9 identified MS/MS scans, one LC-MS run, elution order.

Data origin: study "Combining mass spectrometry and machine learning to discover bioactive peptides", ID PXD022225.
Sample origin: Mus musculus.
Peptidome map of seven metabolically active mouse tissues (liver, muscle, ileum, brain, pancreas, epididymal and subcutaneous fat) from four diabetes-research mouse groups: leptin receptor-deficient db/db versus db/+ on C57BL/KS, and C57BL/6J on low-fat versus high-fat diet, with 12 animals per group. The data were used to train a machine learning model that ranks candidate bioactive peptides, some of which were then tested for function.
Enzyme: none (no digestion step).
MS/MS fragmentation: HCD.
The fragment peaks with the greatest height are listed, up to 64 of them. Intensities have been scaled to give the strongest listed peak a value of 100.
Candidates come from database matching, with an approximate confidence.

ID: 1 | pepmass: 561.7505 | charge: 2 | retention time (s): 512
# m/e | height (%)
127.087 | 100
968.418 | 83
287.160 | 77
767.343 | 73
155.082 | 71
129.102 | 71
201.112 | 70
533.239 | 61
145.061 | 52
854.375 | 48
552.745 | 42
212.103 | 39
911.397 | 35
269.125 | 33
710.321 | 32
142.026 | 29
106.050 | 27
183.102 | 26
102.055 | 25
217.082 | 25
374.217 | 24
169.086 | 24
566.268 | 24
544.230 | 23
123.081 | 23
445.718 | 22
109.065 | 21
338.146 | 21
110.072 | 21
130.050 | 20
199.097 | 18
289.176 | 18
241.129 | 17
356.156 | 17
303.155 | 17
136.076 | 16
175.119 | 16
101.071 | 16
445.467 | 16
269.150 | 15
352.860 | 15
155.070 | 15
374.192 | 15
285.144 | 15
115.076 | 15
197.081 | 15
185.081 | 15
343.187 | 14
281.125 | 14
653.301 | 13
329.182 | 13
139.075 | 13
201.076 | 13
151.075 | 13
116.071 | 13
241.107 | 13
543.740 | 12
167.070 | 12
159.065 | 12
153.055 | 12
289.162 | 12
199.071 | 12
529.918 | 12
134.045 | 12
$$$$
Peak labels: 127.087: a2 | 968.418: y12 | 767.343: y9 | 155.082: b2 | 533.239: y13²⁺ | 145.061: internal GS | 854.375: y10 | 552.745: precursor-H2O²⁺ | 212.103: b3 | 911.397: y11 | 269.125: b4 | 710.321: y8 | 566.268: y6 | 338.146: b5-H2O | 241.129: a4 | 356.156: b5 | 136.076: imm(Y) | 175.119: y1 | 653.301: y7 | 289.162: y3
Candidate: GPGGSGGSGGYGGR (99%)
Share of listed intensity explained: 47% | Backbone bonds with an ion: 10 of 13 | From protein: Heterogeneous nuclear ribonucleoproteins A2/B1 (Hnrnpa2b1, O88569) | Species: Mus musculus

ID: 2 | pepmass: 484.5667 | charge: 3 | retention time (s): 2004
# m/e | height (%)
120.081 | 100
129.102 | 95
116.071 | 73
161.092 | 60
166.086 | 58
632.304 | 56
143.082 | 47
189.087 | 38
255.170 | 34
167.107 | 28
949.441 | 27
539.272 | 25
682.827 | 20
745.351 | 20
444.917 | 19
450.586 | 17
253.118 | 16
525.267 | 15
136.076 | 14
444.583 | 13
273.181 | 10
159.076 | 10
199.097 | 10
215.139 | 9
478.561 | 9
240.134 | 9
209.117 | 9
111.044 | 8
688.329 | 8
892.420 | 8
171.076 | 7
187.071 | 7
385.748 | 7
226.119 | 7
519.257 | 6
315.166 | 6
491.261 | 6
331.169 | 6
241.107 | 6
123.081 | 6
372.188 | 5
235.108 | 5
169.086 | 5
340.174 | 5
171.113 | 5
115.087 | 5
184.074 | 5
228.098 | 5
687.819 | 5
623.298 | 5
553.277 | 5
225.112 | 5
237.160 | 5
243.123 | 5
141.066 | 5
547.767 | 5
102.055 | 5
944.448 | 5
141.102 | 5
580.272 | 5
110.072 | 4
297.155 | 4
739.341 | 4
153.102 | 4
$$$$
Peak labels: 120.081: imm(F) | 161.092: a2 | 166.086: y1 | 632.304: y12²⁺ | 189.087: b2 | 949.441: y9 | 539.272: y10²⁺ | 682.827: y13²⁺ | 745.351: y7 | 253.118: y2 | 525.267: y5 | 136.076: imm(Y) | 159.076: internal TG | 478.561: precursor-H2O³⁺ | 688.329: y6 | 892.420: y8 | 171.076: b2-H2O | 187.071: internal GE | 519.257: b10-H2O²⁺ | 315.166: internal GEK | 372.188: internal GEKG | 235.108: y2-H2O | 228.098: b3-H2O | 623.298: y12-H2O²⁺ | 243.123: b5-H2O²⁺ | 141.066: internal TG-H2O | 547.767: b11-H2O²⁺ | 102.055: imm(E) | 297.155: internal GEK-H2O
Candidate: STGEKGFGYKGSSF (99%)
Share of listed intensity explained: 53% | Backbone bonds with an ion: 10 of 13 | From protein: Peptidyl-prolyl cis-trans isomerase A (Ppia, P17742) | Species: Mus musculus

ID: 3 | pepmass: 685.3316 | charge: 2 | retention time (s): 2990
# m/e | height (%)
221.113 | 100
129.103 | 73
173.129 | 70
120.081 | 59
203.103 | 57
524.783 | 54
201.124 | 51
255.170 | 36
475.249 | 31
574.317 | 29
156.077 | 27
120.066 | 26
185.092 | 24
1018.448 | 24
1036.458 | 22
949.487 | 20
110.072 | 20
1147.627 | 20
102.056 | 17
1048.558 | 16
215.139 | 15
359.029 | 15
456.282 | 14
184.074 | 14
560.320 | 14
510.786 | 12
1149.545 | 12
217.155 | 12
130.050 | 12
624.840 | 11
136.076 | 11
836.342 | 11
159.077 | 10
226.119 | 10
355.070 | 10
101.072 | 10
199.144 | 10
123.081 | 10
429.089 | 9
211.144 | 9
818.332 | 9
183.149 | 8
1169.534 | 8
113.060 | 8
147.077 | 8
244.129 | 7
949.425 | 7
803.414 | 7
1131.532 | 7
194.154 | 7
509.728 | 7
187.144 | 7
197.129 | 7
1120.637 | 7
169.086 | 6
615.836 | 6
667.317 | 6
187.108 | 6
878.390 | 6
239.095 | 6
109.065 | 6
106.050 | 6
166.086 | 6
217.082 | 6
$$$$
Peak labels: 221.113: y2 | 173.129: a2 | 120.081: imm(F) | 203.103: y2-H2O | 201.124: b2 | 120.066: y1 | 1018.448: b10-H2O | 1036.458: b10 | 102.056: y1-H2O | 1149.545: b11 | 1169.534: y11 | 1131.532: b11-H2O | 509.728: b10-H2O²⁺ | 878.390: b8
Candidate: SLFDKDGDGTITT (90%)
Share of listed intensity explained: 40% | Backbone bonds with an ion: 5 of 12

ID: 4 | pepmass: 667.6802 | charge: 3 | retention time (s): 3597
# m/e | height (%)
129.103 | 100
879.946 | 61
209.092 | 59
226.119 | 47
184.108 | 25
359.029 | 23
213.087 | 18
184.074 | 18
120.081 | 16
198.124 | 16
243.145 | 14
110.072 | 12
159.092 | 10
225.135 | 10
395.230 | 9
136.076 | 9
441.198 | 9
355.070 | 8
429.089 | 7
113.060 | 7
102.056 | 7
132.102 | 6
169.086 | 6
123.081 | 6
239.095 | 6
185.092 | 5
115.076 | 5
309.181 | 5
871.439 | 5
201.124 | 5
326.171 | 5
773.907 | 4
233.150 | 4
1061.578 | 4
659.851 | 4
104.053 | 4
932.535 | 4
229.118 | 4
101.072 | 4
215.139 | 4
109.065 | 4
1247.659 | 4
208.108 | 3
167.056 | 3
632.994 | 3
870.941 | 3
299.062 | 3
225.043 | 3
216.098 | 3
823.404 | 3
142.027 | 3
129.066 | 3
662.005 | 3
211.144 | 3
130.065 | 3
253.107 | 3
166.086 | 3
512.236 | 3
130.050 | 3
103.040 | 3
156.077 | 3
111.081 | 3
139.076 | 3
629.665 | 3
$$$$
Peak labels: 879.946: y15²⁺ | 226.119: b2-NH3 | 243.145: b2 | 159.092: imm(W) | 225.135: b2-H2O | 441.198: internal PDID | 102.056: imm(E) | 132.102: y1 | 871.439: y15-NH3²⁺ | 326.171: internal PDI | 773.907: y13²⁺ | 233.150: y2 | 1061.578: y9 | 659.851: y11²⁺ | 104.053: imm(M) | 932.535: y8 | 215.139: y2-H2O | 1247.659: y10 | 870.941: y15-H2O²⁺ | 662.005: precursor-NH3³⁺ | 512.236: internal PDIDA | 629.665: y16³⁺
Candidate: NKPDIDAWELRKGMNTL (99%)
Share of listed intensity explained: 34% | Backbone bonds with an ion: 9 of 16 | From protein: Cytochrome c oxidase subunit 5A, mitochondrial (Cox5a, P12787) | Species: Mus musculus

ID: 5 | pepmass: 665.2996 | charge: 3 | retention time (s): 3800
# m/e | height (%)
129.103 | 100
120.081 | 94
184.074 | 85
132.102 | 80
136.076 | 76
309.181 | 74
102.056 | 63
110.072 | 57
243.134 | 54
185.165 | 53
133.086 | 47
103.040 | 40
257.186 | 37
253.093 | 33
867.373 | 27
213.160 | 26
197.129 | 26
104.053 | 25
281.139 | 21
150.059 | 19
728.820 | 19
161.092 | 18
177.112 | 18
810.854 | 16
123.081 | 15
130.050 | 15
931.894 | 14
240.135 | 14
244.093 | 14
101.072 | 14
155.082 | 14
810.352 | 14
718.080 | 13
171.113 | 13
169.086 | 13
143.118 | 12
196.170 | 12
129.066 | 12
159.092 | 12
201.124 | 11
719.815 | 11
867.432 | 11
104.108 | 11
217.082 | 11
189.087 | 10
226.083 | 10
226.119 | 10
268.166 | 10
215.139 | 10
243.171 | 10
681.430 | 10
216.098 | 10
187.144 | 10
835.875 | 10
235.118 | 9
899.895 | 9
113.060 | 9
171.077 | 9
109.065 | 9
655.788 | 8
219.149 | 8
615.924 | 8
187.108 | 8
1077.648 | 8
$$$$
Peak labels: 120.081: imm(F) | 132.102: y1 | 136.076: imm(Y) | 102.056: imm(E) | 110.072: imm(H) | 243.134: y2-H2O | 867.373: b13²⁺ | 104.053: imm(M) | 728.820: b11²⁺ | 810.854: b12²⁺ isotope | 931.894: b14²⁺ | 810.352: b12²⁺ | 159.092: imm(W) | 719.815: b11-H2O²⁺
Candidate: DDM[Oxidation]EKIWHHTFYNEL (90%)
Share of listed intensity explained: 36% | Backbone bonds with an ion: 4 of 14

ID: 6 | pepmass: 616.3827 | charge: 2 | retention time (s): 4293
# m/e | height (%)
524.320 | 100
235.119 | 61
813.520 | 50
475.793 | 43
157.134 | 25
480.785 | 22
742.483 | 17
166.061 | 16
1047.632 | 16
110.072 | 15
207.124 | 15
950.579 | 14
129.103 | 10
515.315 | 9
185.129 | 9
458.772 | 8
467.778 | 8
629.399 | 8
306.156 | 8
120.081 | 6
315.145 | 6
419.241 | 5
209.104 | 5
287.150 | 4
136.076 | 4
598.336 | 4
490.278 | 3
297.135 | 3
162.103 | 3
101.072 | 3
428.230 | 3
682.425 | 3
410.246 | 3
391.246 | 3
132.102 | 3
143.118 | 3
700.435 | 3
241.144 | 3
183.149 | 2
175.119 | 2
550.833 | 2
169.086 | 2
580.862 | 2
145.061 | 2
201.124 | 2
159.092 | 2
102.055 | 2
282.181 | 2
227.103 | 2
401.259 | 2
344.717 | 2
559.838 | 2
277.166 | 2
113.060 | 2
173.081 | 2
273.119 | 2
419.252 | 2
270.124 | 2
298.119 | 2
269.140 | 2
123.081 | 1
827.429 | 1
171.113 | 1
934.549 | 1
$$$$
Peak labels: 524.320: y9²⁺ | 235.119: internal PH | 813.520: y7 | 475.793: y8²⁺ | 157.134: a2 | 742.483: y6 | 1047.632: y9 | 110.072: imm(H) | 207.124: internal PH-CO | 950.579: y8 | 515.315: y9-H2O²⁺ | 185.129: b2 | 629.399: y5 | 306.156: internal PHA | 419.241: b4 | 209.104: internal HA | 490.278: b5 | 391.246: a4 | 132.102: y1 | 550.833: b10²⁺ | 580.862: y10²⁺ | 282.181: b3
Candidate: ALPHAILRLDL (99%)
Share of listed intensity explained: 73% | Backbone bonds with an ion: 7 of 10

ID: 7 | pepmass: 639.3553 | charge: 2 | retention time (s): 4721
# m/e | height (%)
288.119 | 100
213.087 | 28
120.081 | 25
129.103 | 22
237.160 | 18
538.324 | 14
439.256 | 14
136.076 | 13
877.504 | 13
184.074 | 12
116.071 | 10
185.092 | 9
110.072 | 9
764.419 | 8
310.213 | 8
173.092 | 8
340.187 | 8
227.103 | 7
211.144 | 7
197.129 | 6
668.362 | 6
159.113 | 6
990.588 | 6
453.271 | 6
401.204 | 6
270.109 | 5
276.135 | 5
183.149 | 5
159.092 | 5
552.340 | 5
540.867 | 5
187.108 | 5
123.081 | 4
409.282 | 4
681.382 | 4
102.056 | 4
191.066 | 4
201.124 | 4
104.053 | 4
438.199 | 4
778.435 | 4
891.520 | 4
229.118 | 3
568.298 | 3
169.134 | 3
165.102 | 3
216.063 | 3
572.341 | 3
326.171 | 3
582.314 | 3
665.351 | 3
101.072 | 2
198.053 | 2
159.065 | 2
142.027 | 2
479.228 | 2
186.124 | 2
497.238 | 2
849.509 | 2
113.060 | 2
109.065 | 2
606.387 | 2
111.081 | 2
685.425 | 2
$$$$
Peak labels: 288.119: y3 | 538.324: b5 | 439.256: internal PIVE | 877.504: b8 | 764.419: b7 | 310.213: b3 | 340.187: internal PEI | 197.129: b2 | 990.588: b9 | 453.271: internal PEIL | 401.204: y4 | 270.109: y3-H2O | 409.282: b4 | 102.056: imm(E) | 191.066: y2 | 169.134: a2 | 326.171: internal VEP | 665.351: internal PIVEPE | 849.509: a8
Candidate: VPIVEPEILPDG (99%)
Share of listed intensity explained: 43% | Backbone bonds with an ion: 8 of 11

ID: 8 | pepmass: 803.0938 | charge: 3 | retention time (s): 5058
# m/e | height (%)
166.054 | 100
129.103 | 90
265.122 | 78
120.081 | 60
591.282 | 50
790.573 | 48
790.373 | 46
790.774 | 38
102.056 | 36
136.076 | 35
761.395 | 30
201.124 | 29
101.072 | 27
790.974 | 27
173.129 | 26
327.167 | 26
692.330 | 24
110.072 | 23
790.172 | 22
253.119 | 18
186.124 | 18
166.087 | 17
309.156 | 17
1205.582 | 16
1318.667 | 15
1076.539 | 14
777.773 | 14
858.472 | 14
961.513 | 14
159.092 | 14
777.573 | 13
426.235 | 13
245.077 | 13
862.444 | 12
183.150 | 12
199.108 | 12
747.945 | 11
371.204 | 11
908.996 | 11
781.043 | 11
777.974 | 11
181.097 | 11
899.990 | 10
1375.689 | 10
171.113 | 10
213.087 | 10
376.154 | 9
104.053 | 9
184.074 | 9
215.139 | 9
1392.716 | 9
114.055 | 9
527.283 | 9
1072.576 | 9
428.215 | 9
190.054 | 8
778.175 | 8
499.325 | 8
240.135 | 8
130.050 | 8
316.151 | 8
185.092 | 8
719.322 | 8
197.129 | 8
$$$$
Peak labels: 166.054: y1 | 265.122: y2 | 591.282: y5 | 102.056: imm(E) | 136.076: imm(Y) | 761.395: b7 | 201.124: y2-CH4SO | 101.072: imm(Q) | 327.167: internal PTQ | 692.330: y6 | 309.156: internal PTQ-H2O | 1205.582: b11 | 1318.667: b12 | 1076.539: b10 | 858.472: b16²⁺ | 961.513: b9 | 426.235: internal PTQV | 862.444: b8 | 371.204: b3 | 908.996: b17²⁺ | 899.990: b17-H2O²⁺ | 1375.689: b13 | 376.154: y3-NH3 | 104.053: imm(M) | 527.283: y5-CH4SO | 1072.576: y10-NH3 | 428.215: internal TPTQ | 316.151: internal TVD
Candidate: RVDYAGVTVDELGKVLTPTQVM[Oxidation] (99%)
Share of listed intensity explained: 49% | Backbone bonds with an ion: 12 of 21 | From protein: Phosphatidylethanolamine-binding protein 1 (Pebp1, P70296) | Species: Mus musculus

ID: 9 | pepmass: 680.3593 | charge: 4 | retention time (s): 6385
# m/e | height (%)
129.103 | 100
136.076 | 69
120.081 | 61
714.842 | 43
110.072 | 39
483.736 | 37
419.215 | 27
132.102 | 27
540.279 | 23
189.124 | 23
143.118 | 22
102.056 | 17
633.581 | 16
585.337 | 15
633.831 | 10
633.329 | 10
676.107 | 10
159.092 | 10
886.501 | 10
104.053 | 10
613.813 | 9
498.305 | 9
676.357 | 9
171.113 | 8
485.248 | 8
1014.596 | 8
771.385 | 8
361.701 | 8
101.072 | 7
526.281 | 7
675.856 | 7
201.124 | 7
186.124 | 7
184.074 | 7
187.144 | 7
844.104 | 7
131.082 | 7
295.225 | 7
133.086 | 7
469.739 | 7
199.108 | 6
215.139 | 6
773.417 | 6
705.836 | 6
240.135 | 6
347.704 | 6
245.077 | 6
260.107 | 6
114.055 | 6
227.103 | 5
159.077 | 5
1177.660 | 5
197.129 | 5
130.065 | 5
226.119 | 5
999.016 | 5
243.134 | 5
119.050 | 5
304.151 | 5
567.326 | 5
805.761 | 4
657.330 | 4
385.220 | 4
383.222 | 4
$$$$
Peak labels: 136.076: imm(Y) | 120.081: imm(F) | 714.842: b12²⁺ | 110.072: imm(H) | 483.736: b8²⁺ | 419.215: b7²⁺ | 132.102: y1 | 540.279: b9²⁺ | 189.124: y2 | 102.056: imm(E) | 585.337: b5 | 676.107: precursor-NH3⁴⁺ | 886.501: y8 | 613.813: b10²⁺ | 498.305: b4 | 676.357: precursor-NH3⁴⁺ isotope | 171.113: y2-H2O | 1014.596: y9 | 771.385: b13²⁺ | 361.701: b6²⁺ | 675.856: precursor-H2O⁴⁺ | 201.124: internal IS | 844.104: b21³⁺ | 215.139: internal EL-CO | 773.417: y7 | 705.836: b12-H2O²⁺ | 245.077: internal DE | 1177.660: y10 | 999.016: y17²⁺ | 243.134: internal EL | 304.151: y3 | 567.326: b5-H2O | 805.761: b20³⁺ | 657.330: b11²⁺ | 385.220: b3
Candidate: RDLISHDELFSDIYKIREIADGL (99%)
Share of listed intensity explained: 64% | Backbone bonds with an ion: 17 of 22 | From protein: Translationally-controlled tumor protein (Tpt1, P63028) | Species: Mus musculus